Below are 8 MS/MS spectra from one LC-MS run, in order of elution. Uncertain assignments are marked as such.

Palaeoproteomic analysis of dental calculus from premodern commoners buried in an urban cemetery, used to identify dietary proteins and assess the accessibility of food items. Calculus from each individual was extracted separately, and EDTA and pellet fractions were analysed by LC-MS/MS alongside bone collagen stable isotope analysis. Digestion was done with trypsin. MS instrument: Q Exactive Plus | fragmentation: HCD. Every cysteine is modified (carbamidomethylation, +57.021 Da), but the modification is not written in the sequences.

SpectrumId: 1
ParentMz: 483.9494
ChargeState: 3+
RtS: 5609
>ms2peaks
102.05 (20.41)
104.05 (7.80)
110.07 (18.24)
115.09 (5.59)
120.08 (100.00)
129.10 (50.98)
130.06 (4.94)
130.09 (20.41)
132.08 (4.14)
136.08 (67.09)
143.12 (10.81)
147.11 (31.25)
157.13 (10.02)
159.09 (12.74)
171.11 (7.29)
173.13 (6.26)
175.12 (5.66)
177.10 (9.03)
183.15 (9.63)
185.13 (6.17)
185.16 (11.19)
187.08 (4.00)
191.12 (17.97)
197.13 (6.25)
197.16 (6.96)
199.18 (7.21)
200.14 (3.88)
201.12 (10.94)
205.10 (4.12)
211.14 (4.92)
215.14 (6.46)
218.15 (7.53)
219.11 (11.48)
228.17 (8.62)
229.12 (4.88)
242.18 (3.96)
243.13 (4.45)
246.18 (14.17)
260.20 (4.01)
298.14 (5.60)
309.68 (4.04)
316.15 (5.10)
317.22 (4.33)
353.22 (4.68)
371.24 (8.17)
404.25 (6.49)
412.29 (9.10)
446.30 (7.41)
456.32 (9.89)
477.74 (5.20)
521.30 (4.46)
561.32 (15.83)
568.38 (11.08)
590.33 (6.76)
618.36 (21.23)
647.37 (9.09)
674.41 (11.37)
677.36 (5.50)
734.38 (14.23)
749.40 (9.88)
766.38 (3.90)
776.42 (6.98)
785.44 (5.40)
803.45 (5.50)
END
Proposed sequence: KLELYQLDTVVK isolated at M+1
Reliability: 0.65
Alternatives: KLELYQ(deam)LDTVVK 0.35
Deamidation and a 13C precursor both add about 1 Da.
Fragment matches for the first candidate:
imm(E)	102.05
y1-H2O	129.10
y1-NH3	130.09
imm(Y)	136.08
y1	147.11
y3++	173.13
y4-NH3++	215.14
y2-H2O	228.17
b2	242.18
y2	246.18
internal DTV-H2O	298.14
internal DTV	316.15
b3-H2O	353.22
y4	446.30
y5	561.32
b5	647.37
y6	674.41
y7-NH3	785.44

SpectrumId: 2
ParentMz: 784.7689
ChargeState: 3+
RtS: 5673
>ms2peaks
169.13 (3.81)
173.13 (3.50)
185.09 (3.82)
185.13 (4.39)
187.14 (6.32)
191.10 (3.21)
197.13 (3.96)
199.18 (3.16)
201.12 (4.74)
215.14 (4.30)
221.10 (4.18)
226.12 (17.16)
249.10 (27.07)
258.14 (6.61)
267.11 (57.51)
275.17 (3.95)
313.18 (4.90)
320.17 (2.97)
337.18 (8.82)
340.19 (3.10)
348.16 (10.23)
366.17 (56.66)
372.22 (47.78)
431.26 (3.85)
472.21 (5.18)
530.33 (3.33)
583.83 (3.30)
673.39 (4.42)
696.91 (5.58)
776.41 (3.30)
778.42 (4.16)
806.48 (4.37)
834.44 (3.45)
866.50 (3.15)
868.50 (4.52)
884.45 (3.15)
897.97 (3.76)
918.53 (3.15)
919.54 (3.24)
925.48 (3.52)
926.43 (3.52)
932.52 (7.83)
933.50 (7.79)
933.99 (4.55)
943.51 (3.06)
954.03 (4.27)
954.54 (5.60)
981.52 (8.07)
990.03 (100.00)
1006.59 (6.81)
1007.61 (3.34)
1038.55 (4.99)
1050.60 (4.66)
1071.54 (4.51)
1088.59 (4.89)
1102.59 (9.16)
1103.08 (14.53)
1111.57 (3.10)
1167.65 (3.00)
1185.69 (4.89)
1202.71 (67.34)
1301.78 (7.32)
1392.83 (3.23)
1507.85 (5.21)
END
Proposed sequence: IAQLTRANINALLDRAEDPEK isolated at M+1
Reliability: 0.90
Alternatives: nothing close
Monoisotopic mass: 2350.2605 Da
Fragment matches:
b2	185.13
y2-H2O	258.14
b3	313.18
internal DRAE	472.21
b11++	583.83
b13++	696.91
precursor-H2O+++	778.42
b8	868.50
b17++	932.52
b18-NH3++	981.52
b18++	990.03
b19++	1038.55
b20++	1103.08
b13	1392.83
b14	1507.85

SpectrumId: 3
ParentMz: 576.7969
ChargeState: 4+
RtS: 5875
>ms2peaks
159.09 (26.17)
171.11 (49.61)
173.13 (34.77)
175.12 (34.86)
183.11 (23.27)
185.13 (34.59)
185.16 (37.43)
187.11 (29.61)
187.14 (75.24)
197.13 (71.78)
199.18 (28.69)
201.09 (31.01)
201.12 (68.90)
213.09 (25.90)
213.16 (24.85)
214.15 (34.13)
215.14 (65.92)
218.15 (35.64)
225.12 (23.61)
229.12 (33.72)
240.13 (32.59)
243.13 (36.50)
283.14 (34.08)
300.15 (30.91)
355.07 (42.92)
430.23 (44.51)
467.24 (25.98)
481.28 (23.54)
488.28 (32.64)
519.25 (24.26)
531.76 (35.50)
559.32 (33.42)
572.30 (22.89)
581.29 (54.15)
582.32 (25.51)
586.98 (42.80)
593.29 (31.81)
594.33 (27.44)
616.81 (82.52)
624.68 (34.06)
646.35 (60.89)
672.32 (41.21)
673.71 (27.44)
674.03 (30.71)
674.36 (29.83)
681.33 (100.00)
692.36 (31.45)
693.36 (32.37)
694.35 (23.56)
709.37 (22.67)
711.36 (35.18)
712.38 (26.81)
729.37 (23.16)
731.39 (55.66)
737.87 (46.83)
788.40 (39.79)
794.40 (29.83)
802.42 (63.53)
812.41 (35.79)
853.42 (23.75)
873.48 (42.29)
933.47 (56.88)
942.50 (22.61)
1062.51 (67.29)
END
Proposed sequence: QIGSLTETLEAVEMAHRAGYK
Reliability: 0.99
Alternatives: nothing close
Monoisotopic mass: 2303.1580 Da
Precursor error: +0.2 ppm
Fragment matches:
a2	214.15
b2-NH3	225.12
internal EAV	300.15
y8++	467.24
b5-H2O	481.28
y9++	531.76
precursor-H2O++++	572.30
y10++	581.29
b6-H2O	582.32
y5	594.33
y11++	616.81
y12-H2O++	672.32
y12++	681.33
b7-H2O	711.36
b7	729.37
y6	731.39
y13++	737.87
y14++	788.40
y7	802.42
b8-H2O	812.41
y8	933.47
y9	1062.51

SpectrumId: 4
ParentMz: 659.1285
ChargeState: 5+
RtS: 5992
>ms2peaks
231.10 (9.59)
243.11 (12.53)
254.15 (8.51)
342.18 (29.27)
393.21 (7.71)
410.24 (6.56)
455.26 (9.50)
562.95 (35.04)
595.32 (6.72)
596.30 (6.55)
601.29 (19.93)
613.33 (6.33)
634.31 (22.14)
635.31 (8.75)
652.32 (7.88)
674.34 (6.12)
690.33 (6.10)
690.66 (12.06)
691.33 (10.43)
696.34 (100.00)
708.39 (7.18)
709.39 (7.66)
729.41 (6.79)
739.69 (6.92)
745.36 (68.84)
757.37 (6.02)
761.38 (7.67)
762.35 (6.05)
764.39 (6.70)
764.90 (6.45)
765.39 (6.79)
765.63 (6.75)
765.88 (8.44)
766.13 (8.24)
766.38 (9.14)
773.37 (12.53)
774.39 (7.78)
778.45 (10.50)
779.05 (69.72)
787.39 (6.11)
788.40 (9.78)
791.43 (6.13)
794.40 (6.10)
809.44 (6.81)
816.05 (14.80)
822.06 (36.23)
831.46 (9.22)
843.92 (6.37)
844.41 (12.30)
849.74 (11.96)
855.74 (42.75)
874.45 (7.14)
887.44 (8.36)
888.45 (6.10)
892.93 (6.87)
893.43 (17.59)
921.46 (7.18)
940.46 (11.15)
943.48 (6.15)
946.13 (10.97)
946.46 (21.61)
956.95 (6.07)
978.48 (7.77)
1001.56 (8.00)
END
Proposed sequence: VNQIGTLTETFDAVDLAHRAGYRTMMSHR isolated at M+1
Reliability: 0.90
Alternatives: nothing close
Monoisotopic mass: 3289.6084 Da
Fragment matches:
internal TE	231.10
internal NQ	243.11
b3	342.18
b4	455.26
y14+++	562.95
b6-H2O	595.32
b6-NH3	596.30
y15+++	601.29
b6	613.33
y16+++	634.31
y18+++	696.34
b7-H2O	708.39
b7-NH3	709.39
y19+++	745.36
y6	762.35
y20+++	779.05
y13++	787.39
b8-H2O	809.44
y21+++	822.06
y14++	843.92
y22+++	855.74
y15-NH3++	892.93
y23+++	893.43
y25+++	946.13

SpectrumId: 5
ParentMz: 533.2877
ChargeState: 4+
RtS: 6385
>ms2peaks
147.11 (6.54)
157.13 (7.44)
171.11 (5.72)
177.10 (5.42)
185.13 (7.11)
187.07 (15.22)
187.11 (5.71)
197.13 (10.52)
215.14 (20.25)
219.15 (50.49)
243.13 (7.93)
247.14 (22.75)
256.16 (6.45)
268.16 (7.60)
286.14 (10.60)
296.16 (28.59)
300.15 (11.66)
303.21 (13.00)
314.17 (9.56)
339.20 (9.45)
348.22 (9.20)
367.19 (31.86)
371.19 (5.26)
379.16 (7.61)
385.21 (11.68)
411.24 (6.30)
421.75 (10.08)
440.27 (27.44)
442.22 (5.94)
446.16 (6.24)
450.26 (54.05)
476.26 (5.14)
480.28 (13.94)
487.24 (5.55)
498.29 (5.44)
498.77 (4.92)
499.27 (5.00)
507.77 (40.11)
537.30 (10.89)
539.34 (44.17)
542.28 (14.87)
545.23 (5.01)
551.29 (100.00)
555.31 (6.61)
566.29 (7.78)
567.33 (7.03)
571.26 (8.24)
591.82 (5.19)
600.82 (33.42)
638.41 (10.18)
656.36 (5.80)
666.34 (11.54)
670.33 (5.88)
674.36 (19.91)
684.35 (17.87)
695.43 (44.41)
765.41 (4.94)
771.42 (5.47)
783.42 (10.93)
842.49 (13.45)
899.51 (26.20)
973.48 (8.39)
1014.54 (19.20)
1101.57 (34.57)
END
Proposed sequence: no confident match

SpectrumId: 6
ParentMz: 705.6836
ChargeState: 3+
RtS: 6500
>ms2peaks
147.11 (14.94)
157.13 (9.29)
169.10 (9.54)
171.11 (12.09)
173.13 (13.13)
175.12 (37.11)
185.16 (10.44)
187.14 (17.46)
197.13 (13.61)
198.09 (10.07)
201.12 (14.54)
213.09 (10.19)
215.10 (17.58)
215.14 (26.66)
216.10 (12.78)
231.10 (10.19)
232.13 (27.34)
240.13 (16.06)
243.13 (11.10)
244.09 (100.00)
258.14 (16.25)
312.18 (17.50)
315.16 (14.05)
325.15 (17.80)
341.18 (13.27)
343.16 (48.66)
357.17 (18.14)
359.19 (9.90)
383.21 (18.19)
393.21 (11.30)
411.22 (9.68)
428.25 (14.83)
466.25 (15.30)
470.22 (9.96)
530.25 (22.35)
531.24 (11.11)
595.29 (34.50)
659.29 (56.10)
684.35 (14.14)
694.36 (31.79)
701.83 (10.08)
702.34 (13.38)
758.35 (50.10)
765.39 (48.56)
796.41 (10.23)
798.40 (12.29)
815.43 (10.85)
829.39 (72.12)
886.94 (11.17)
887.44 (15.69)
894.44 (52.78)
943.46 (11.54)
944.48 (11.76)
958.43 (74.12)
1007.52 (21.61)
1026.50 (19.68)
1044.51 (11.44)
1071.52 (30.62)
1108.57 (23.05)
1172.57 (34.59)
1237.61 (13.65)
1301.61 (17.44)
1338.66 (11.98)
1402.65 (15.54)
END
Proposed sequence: VN(deam)QIGSLTETLEAVEM(ox)AHR
Reliability: 0.98
Alternatives: nothing close
Monoisotopic mass: 2114.0314 Da
Precursor error: -1.1 ppm
Fragment matches:
internal IG	171.11
internal SL-CO	173.13
y1	175.12
internal LT-CO	187.14
internal LT-H2O	197.13
internal SL	201.12
internal TE-H2O	213.09
b2	215.10
internal LT	215.14
internal N(deam)Q-CO	216.10
internal TE	231.10
internal IGS-H2O	240.13
internal LE	243.13
internal N(deam)Q	244.09
internal IGS	258.14
a3	315.16
b3-H2O	325.15
b3	343.16
internal N(deam)QI	357.17
internal GSLT	359.19
y3	383.21
y4-CH4SO	466.25
y4	530.25
y5-CH4SO	595.29
y5	659.29
precursor-CH4SO+++	684.35
y6-CH4SO	694.36
y12++	701.83
y6	758.35
y7-CH4SO	765.39
b8-H2O	796.41
y7	829.39
y16++	886.94
y16++ isotope	887.44
y8-CH4SO	894.44
b9	943.46
y8	958.43
y9-CH4SO	1007.52
b10-H2O	1026.50
b10	1044.51
y9	1071.52
y10-CH4SO	1108.57
y10	1172.57
y11-CH4SO	1237.61
y11	1301.61
y12-CH4SO	1338.66
y12	1402.65

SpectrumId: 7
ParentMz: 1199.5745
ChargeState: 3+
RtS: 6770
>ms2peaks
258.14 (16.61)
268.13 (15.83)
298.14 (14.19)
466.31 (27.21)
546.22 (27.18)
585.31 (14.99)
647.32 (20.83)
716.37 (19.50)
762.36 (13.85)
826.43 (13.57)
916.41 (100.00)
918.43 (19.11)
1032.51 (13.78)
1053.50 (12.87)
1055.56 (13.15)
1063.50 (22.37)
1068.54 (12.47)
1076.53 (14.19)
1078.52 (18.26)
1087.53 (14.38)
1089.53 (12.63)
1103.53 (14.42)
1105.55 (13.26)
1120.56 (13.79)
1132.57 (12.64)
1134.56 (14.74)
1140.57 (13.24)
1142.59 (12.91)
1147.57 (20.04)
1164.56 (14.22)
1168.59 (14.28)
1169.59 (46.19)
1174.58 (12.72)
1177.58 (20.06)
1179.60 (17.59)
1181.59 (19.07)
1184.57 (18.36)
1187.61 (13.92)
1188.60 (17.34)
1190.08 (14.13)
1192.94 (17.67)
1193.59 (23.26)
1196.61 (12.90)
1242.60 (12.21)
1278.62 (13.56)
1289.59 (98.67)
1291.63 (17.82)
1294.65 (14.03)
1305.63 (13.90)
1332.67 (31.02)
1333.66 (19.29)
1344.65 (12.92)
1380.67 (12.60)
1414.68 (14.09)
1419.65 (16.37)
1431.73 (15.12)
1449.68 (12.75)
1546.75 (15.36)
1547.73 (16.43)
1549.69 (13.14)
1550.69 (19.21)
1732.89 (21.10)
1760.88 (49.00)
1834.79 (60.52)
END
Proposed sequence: RVPLPAMTSTDYVN(deam)TIPTSMEPEFPGDEEIEK isolated at M+2
Reliability: 0.45
Alternatives: RVPLPAMTSTDYVNTIPTSMEPEFPGDEEIEK isolated at M+3 0.45
Deamidation and a 13C precursor both add about 1 Da.
Fragment matches for the first candidate:
y2-H2O	258.14
b4	466.31
internal PTSME	546.22
b11++	585.31
y5	647.32
b13++	716.37
y6	762.36
y8	916.41
y9	1063.50
b11	1169.59
y11	1289.59
b12	1332.67
b13-NH3	1414.68
b13	1431.73
b14	1546.75
y13	1549.69
y13 isotope	1550.69
a16	1732.89
b16	1760.88
y16	1834.79

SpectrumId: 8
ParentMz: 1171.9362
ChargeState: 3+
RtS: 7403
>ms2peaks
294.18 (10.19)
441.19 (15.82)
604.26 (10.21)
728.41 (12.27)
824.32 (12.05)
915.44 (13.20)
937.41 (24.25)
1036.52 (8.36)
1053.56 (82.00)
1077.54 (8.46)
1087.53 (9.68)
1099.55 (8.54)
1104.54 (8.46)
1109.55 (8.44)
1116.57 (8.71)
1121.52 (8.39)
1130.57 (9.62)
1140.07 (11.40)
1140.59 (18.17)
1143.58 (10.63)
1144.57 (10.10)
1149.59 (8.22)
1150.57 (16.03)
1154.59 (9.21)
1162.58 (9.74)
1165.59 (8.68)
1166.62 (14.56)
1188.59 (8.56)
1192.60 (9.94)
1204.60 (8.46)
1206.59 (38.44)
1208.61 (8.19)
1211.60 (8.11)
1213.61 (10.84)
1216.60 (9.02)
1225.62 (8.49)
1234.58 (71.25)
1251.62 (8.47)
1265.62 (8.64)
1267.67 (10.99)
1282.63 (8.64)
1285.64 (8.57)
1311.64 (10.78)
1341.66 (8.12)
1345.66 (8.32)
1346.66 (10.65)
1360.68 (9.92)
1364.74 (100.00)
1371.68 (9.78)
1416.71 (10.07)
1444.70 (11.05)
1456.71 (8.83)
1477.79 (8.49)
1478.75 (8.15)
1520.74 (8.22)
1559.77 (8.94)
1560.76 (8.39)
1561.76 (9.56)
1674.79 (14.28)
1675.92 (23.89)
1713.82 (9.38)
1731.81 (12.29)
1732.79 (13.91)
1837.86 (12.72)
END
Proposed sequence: CGSSRFELPSIPLDDYPTLPTLPEVTGAINPR isolated at M+1
Reliability: 0.90
Alternatives: nothing close
Monoisotopic mass: 3511.7657 Da
Fragment matches:
internal PLDD	441.19
internal PLDDY	604.26
y7	728.41
b7	824.32
b8	937.41
y10-NH3	1036.52
y10	1053.56
b10	1121.52
y21++	1140.07
precursor-H2O+++	1165.59
a11	1206.59
b11	1234.58
y12	1267.67
y13	1364.74
b13	1444.70
b14	1559.77
b15	1674.79
y16	1675.92
b16	1837.86